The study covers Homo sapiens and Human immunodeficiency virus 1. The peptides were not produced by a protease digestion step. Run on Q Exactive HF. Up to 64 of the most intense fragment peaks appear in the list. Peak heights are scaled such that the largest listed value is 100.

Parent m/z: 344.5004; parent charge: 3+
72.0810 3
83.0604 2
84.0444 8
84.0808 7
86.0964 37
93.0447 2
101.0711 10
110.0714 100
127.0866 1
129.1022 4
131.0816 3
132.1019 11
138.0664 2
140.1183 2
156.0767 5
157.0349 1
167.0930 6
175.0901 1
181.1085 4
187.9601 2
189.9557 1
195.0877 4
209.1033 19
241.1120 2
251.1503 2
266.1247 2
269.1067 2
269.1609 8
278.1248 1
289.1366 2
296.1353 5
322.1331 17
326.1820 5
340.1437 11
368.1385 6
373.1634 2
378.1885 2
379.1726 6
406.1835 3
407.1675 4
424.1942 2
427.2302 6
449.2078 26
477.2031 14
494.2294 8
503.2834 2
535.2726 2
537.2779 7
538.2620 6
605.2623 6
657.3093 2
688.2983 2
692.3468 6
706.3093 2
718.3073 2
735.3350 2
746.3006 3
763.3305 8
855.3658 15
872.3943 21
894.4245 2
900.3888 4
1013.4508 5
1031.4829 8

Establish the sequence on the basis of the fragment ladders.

Neutral precursor mass: 1030.479 Da, from m/z 344.5004 at charge 3+.

Stepping through the y ions from the C-terminus, beginning from water plus a proton (19.018):
y1 132.1019: +113.0841 = L/I
y2 269.1609: +137.0590 = H
y3 326.1820: +57.0211 = G
y4 427.2302: +101.0482 = T
y6 692.3468: +265.1166 = possibly H + Q (order not shown)
y8 894.4245: +202.0777 = possibly A + M, or C + V, or D + S, or T + T (order not shown)
Taking the last y ion from MH+ leaves 137.06 = H

b ladder (N-terminus first), start = proton (1.007):
b2 209.1033: +208.0960 = possibly A + H (order not shown)
b3 340.1437: +131.0404 = M
b4 477.2031: +137.0594 = H
b5 605.2623: +128.0592 = Q
b6 706.3093: +101.0470 = T
b7 763.3305: +57.0212 = G
b8 900.3888: +137.0583 = H
Subtract the last b ion from the whole peptide (MH+, less water): 113.09 = L/I

b 209.1033 plus y 894.4245 differs from the neutral mass plus two protons by 71.03 = A

The matching peptide is HAMHQTGHL; 1030.477 Da is its calculated mass. The masses do not tell L from I, so that choice is not read from the ladders.

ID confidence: 99%
Identified fragments: 132.1019 y1 +L | 269.1609 y2 +H | 326.1820 y3 +G | 427.2302 y4 +T | 692.3468 y6 +HQ | 894.4245 y8 +AM | 209.1033 b2 +HA | 340.1437 b3 +M | 477.2031 b4 +H | 605.2623 b5 +Q | 706.3093 b6 +T | 763.3305 b7 +G | 900.3888 b8 +H | 251.1503 y2-H2O | 537.2779 y5-H2O | 538.2620 y5-NH3 | 322.1331 b3-H2O | 688.2983 b6-H2O | 746.3006 b7-NH3 | 373.1634 b7-H2O^2 | 181.1085 a2 | 449.2078 a4 | 735.3350 a7 | 872.3943 a8 | 1031.4829 precursor | 167.0930 int. GH-CO | 195.0877 int. GH | 241.1120 int. MH-CO | 266.1247 int. HQ | 269.1067 int. MH | 278.1248 int. TGH-H2O | 296.1353 int. TGH | 424.1942 int. HQTG | 84.0444 immonium Q-NH3 | 86.0964 immonium L/I | 101.0711 immonium Q | 110.0714 immonium H